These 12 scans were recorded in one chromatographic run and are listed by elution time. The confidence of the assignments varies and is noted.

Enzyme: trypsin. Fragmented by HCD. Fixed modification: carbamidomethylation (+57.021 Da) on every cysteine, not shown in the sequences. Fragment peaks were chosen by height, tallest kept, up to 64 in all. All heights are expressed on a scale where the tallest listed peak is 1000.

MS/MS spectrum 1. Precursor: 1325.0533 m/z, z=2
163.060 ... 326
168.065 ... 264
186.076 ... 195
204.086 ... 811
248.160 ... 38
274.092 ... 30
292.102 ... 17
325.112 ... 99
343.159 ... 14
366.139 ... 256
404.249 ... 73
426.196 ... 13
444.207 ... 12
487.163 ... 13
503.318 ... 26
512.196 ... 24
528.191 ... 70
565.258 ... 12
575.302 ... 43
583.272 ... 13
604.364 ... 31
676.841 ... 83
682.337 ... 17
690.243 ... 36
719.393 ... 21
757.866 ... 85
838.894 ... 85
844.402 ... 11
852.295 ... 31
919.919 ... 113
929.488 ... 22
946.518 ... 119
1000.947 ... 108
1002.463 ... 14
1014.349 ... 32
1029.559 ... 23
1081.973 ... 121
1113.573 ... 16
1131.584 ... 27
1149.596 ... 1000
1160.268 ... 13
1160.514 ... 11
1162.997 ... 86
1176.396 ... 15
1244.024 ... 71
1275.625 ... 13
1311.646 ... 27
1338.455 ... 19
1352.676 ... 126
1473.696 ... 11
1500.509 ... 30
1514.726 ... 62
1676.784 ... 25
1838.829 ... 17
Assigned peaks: 248.160 y(2) +TK, 404.249 y(4) +GV, 503.318 y(5) +V, 604.364 y(6) +T, 719.393 y(7) +D, 343.159 b(3) +LND, 444.207 b(4) +T, 426.196 b(4)-H2O, 583.272 b(6)-NH3, 682.337 b(7)-NH3, 168.065 oxonium HexNAc-2H2O, 186.076 oxonium HexNAc-H2O, 204.086 oxonium HexNAc, 366.139 oxonium HexHexNAc, 528.191 oxonium Hex2HexNAc, 575.302 Y1++, 676.841 Y2++, 757.866 Y3++, 838.894 Y4++, 919.919 Y5++, 946.518 Y0, 1149.596 Y1, 1352.676 Y2, 1514.726 Y3, 1676.784 Y4, 1838.829 Y5
Putative peptide: LNDTVGVTK carrying about 1703 Da of N-glycan of unsettled composition, high, 90%

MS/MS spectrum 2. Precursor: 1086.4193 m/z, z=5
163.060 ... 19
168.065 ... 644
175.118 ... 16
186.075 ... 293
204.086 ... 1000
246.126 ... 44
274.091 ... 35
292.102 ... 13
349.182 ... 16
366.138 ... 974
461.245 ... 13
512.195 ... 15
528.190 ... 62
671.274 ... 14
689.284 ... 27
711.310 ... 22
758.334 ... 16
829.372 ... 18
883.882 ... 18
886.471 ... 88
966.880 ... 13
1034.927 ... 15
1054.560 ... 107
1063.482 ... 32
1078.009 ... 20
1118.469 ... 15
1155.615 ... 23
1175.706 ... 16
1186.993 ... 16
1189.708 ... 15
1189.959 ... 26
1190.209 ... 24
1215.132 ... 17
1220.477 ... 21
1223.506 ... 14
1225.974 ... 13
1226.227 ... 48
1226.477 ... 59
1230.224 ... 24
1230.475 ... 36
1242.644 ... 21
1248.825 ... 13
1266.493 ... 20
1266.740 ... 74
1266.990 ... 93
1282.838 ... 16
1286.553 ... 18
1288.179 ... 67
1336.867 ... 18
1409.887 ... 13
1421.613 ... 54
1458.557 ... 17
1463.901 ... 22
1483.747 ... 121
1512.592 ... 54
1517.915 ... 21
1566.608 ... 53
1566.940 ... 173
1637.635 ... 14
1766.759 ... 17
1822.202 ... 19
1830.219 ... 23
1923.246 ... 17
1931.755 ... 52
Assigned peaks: 175.118 y(1) +R, 461.245 y(4) +TQG, 758.334 y(6) +CH, 829.372 y(7) +A, 1063.482 y(9) +PH, 1223.506 y(10) +C, 1421.613 y(12) +PT, 711.310 y(12)++, 1766.759 y(15) +CGK, 883.882 y(15)++, 1186.993 y(21)++, 246.126 a(2), 168.065 oxonium HexNAc-2H2O, 186.075 oxonium HexNAc-H2O, 204.086 oxonium HexNAc, 366.138 oxonium HexHexNAc, 512.195 oxonium HexHexNAcFuc, 528.190 oxonium Hex2HexNAc, 1220.477 Y0+++, 1288.179 Y1+++, 1336.867 Y1+Fuc+++, 1409.887 Y3+++, 1463.901 Y4+++, 1517.915 Y5+++, 1830.219 Y0++, 1931.755 Y1++
Putative peptide: CINGTCYCEEGFTGEDCGKPTCPHACHTQGR, glycosylated (about 1769 Da of glycan, composition uncertain), high, 90%

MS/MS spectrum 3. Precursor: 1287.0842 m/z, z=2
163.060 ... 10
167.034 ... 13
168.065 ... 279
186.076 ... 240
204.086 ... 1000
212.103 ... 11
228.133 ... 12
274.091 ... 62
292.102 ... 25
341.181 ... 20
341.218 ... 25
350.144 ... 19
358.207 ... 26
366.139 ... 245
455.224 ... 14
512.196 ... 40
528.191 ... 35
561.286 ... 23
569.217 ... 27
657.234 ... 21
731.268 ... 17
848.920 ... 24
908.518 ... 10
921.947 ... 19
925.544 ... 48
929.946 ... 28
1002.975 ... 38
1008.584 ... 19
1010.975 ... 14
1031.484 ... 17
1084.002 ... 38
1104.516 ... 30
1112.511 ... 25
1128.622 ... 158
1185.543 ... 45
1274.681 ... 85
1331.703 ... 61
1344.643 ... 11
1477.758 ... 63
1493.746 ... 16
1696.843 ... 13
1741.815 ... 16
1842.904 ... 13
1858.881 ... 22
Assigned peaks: 358.207 y(3) +PNK, 341.218 b(3) +LLN, 341.181 y(3)-NH3, 455.224 y(4)-NH3, 168.065 oxonium HexNAc-2H2O, 186.076 oxonium HexNAc-H2O, 204.086 oxonium HexNAc, 366.139 oxonium HexHexNAc, 512.196 oxonium HexHexNAcFuc, 528.191 oxonium Hex2HexNAc, 925.544 Y0, 1128.622 Y1, 1274.681 Y1+Fuc, 1331.703 Y2, 1477.758 Y2+Fuc, 1493.746 Y3, 212.103 NP internal, 228.133 LN internal
Putative peptide: LLNINPNK with an N-glycan of about 1648 Da, composition not settled, high, 90%

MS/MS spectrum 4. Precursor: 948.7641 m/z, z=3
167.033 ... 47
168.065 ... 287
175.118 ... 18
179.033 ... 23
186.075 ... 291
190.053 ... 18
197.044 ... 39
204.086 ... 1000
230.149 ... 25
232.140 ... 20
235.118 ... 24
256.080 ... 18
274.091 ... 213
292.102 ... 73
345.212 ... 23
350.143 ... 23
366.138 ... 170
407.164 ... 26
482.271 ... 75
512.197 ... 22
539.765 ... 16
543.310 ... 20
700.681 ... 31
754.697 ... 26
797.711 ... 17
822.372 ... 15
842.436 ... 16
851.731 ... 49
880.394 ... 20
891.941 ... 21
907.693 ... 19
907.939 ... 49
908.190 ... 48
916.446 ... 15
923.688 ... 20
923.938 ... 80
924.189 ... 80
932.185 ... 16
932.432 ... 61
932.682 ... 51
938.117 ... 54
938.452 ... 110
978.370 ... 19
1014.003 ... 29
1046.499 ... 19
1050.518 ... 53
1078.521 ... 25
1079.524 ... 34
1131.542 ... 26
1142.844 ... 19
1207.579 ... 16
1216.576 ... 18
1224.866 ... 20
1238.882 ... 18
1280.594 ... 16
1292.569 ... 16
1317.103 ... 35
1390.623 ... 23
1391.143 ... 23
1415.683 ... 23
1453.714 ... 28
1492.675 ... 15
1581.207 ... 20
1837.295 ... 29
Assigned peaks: no ion series assigned
Putative peptide: no peptide assigned

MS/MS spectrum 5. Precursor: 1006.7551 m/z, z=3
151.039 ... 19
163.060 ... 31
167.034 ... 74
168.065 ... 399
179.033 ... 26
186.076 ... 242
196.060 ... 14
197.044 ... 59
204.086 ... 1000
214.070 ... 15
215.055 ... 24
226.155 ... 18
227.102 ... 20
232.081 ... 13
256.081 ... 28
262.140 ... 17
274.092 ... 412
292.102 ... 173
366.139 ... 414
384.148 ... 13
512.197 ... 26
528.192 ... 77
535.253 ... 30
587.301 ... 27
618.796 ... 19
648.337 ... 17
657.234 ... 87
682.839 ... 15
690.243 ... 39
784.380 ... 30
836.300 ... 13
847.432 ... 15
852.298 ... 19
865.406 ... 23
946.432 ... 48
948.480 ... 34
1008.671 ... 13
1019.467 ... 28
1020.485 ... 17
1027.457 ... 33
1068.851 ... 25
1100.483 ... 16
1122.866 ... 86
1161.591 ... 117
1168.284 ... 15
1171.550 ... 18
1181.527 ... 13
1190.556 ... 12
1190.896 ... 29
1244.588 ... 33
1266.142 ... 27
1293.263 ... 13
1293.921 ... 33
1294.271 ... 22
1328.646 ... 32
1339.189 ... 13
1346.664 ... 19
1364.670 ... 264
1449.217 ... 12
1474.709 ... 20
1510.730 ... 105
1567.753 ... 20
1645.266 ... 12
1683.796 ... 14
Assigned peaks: 262.140 y(2) +DK, 535.253 y(4) +CI, 648.337 y(5) +I, 847.432 y(7) +AQ, 948.480 y(8) +T, 168.065 oxonium HexNAc-2H2O, 186.076 oxonium HexNAc-H2O, 204.086 oxonium HexNAc, 274.092 oxonium NeuAc-H2O, 292.102 oxonium NeuAc, 366.139 oxonium HexHexNAc, 512.197 oxonium HexHexNAcFuc, 528.192 oxonium Hex2HexNAc, 657.234 oxonium HexHexNAcNeuAc, 682.839 Y1++, 784.380 Y2++, 865.406 Y3++, 946.432 Y4++, 1027.457 Y5++, 1161.591 Y0, 1364.670 Y1, 1510.730 Y1+Fuc, 1567.753 Y2
Putative peptide: N(HexNAc3Hex5Fuc1NeuAc1)VTAQICIDK, high, 90%
Monoisotopic mass: 3017.2415 Da | Error: +0.6 ppm

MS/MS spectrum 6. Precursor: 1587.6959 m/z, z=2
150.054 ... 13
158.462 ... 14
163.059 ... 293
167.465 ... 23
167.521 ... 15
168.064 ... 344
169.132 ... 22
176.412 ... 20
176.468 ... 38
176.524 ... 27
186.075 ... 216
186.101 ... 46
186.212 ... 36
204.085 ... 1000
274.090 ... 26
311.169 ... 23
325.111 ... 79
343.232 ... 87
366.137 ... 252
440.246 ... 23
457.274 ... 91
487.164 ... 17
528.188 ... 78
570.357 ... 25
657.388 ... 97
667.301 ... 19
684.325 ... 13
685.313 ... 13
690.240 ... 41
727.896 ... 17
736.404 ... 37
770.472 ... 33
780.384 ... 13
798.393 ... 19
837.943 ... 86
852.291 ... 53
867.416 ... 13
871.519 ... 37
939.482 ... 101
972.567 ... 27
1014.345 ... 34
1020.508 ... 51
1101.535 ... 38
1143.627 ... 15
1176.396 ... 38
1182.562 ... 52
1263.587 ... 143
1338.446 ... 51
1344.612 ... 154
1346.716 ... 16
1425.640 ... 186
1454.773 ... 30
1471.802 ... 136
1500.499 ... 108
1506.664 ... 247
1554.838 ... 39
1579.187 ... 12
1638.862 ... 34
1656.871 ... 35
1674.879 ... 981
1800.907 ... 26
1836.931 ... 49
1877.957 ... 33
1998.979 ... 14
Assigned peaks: 343.232 y(3) +PVK, 457.274 y(4) +N, 570.357 y(5) +I, 657.388 y(6) +S, 770.472 y(7) +L, 871.519 y(8) +T, 972.567 y(9) +T, 1143.627 y(11) +GN, 440.246 y(4)-NH3, 311.169 b(3)-H2O, 684.325 b(7)-H2O, 685.313 b(7)-NH3, 798.393 b(8)-NH3, 168.064 oxonium HexNAc-2H2O, 186.075 oxonium HexNAc-H2O, 204.085 oxonium HexNAc, 366.137 oxonium HexHexNAc, 528.188 oxonium Hex2HexNAc, 736.404 Y0++, 837.943 Y1++, 939.482 Y2++, 1020.508 Y3++, 1101.535 Y4++, 1182.562 Y5++, 1471.802 Y0, 1674.879 Y1, 1877.957 Y2
Putative peptide: LSQGN(HexNAc2Hex8)TTLSINPVK, high, 90%
Monoisotopic mass: 3173.3855 Da | Error: -2.6 ppm

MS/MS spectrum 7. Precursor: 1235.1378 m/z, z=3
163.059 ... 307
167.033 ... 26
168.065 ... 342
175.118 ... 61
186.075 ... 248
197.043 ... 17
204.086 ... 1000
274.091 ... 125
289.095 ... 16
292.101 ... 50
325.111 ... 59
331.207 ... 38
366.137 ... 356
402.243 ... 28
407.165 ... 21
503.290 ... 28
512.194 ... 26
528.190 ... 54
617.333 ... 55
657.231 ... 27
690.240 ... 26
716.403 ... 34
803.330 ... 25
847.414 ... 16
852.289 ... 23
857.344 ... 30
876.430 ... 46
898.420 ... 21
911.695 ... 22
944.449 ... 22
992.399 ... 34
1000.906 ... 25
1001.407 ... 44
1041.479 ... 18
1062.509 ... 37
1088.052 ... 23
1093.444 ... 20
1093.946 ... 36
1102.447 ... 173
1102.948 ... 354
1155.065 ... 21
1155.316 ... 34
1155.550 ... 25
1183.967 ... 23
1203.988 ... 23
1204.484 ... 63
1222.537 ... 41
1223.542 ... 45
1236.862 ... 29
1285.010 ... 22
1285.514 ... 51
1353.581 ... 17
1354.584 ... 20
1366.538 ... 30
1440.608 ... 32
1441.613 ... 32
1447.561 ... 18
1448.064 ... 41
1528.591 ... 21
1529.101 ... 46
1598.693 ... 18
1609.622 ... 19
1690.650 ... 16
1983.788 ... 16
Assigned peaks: 175.118 y(1) +R, 331.207 y(3) +GV, 402.243 y(4) +A, 503.290 y(5) +T, 617.333 y(6) +N, 716.403 y(7) +V, 876.430 y(8) +C, 1062.509 y(9) +W, 1222.537 y(10) +C, 1353.581 y(11) +M, 1440.608 y(12) +S, 289.095 b(2) +QC, 168.065 oxonium HexNAc-2H2O, 186.075 oxonium HexNAc-H2O, 204.086 oxonium HexNAc, 366.137 oxonium HexHexNAc, 528.190 oxonium Hex2HexNAc, 1000.906 Y0++, 1102.447 Y1++, 1203.988 Y2++, 1285.010 Y3++, 1001.407 Y0++ M+1, 1102.948 Y1++ M+1, 1204.484 Y2++ M+1, 1223.542 y(10) M+1, 1285.514 Y3++ M+1, 1354.584 y(11) M+1, 1441.613 y(12) M+1
Putative peptide: QCNGTSMCWCVNTAGVR carrying about 1703 Da of N-glycan of unsettled composition, high, 90%

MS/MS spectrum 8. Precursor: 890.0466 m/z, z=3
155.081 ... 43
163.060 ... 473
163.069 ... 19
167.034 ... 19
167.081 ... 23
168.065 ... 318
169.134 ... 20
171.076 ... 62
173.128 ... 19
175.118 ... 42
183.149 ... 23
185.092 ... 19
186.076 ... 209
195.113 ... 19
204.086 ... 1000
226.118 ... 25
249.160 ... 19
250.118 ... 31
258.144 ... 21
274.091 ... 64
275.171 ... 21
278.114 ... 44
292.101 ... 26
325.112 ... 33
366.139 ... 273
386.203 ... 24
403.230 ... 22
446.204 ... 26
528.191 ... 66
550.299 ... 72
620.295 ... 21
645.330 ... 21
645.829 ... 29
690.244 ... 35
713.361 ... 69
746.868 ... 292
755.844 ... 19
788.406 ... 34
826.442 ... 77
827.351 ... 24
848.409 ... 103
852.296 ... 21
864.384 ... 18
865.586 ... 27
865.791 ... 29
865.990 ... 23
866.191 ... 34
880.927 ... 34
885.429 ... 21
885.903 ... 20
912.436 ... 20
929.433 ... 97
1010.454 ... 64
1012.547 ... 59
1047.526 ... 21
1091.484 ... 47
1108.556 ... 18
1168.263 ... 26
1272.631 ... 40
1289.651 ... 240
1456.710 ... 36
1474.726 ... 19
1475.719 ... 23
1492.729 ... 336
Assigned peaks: 275.171 y(2) +QK, 403.230 y(3) +Q, 550.299 y(4) +F, 713.361 y(5) +Y, 826.442 y(6) +L, 1012.547 y(8) +SV, 278.114 b(2) +NY, 258.144 y(2)-NH3, 386.203 y(3)-NH3, 446.204 b(4)-H2O, 250.118 a(2), 168.065 oxonium HexNAc-2H2O, 186.076 oxonium HexNAc-H2O, 204.086 oxonium HexNAc, 366.139 oxonium HexHexNAc, 528.191 oxonium Hex2HexNAc, 645.330 Y0++, 746.868 Y1++, 848.409 Y2++, 929.433 Y3++, 1010.454 Y4++, 1091.484 Y5++, 1289.651 Y0, 1492.729 Y1, 645.829 Y0++ M+1
Putative peptide: NYSVLYFQQK carrying about 1378 Da of N-glycan of unsettled composition, high, 90%

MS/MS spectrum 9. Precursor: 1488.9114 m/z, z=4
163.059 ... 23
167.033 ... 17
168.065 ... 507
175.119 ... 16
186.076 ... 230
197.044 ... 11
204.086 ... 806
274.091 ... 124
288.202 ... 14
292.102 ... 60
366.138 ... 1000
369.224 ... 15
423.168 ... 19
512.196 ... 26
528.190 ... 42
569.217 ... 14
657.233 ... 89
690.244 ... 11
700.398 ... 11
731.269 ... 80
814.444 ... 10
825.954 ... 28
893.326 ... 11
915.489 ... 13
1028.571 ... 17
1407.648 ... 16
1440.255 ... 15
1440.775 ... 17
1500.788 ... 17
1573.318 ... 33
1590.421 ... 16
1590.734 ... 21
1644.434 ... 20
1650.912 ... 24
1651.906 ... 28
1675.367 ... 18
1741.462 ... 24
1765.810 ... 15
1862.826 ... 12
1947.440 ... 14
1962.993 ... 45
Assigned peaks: no ion series assigned
Putative peptide: no peptide assigned

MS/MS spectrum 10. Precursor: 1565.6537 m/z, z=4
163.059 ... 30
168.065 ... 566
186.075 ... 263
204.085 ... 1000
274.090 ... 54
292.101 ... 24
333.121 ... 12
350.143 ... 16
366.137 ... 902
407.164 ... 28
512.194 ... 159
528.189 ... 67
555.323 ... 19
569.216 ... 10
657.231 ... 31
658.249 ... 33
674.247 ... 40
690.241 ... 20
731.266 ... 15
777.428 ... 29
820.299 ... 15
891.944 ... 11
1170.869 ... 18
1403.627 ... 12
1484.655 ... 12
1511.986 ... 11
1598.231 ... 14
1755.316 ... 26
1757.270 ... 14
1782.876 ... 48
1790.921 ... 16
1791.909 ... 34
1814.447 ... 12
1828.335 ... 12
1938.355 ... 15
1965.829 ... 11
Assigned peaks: no ion series assigned
Putative peptide: no peptide assigned

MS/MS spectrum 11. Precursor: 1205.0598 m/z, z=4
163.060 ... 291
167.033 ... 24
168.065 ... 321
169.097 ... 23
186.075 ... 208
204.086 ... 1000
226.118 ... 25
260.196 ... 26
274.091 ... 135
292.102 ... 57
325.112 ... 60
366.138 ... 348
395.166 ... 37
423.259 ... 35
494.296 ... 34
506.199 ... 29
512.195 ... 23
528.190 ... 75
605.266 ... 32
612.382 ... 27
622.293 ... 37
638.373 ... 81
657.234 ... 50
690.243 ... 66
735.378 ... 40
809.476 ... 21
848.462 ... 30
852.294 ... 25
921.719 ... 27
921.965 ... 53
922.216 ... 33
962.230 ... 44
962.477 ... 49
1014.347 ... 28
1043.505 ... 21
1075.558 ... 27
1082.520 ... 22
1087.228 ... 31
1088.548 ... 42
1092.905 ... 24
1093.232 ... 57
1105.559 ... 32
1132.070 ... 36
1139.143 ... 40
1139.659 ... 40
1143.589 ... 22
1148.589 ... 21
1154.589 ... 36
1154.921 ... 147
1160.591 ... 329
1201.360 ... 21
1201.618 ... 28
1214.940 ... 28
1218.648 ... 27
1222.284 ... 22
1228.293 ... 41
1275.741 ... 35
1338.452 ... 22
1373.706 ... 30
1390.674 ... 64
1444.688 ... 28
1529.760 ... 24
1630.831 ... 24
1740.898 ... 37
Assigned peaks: 260.196 y(2) +LK, 423.259 y(3) +Y, 494.296 y(4) +A, 809.476 y(7) +TTL, 395.166 b(3) +QEH, 622.293 b(5) +QV, 735.378 b(6) +L, 848.462 b(7) +L, 1105.559 b(9) +QE, 1218.648 b(10) +L, 506.199 b(4)-NH3, 605.266 b(5)-NH3, 1201.618 b(10)-NH3, 168.065 oxonium HexNAc-2H2O, 186.075 oxonium HexNAc-H2O, 204.086 oxonium HexNAc, 366.138 oxonium HexHexNAc, 528.190 oxonium Hex2HexNAc, 1092.905 Y0+++, 1160.591 Y1+++, 1228.293 Y2+++, 1093.232 Y0+++ M+1
Putative peptide: QEHQVLLQELPGSEHIEMLANATTLAYLK, glycosylated (about 1541 Da of glycan, composition uncertain), high, 90%

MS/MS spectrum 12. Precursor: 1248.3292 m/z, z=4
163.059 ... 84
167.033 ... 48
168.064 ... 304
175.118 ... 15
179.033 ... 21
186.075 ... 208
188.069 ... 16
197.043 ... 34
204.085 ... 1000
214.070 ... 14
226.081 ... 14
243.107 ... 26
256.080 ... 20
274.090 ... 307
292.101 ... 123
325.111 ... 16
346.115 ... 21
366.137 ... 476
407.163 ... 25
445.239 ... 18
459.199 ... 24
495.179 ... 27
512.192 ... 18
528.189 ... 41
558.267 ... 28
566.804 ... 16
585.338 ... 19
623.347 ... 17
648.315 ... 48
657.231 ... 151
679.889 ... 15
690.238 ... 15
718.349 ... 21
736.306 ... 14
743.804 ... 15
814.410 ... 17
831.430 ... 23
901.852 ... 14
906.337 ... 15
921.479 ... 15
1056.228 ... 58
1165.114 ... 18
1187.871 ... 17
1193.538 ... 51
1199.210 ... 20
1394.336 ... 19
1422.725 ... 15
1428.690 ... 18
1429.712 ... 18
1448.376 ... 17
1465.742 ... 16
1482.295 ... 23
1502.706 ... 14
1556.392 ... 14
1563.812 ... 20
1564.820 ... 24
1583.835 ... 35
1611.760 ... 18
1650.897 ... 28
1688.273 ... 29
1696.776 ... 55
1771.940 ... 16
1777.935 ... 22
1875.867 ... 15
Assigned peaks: no ion series assigned
Putative peptide: unknown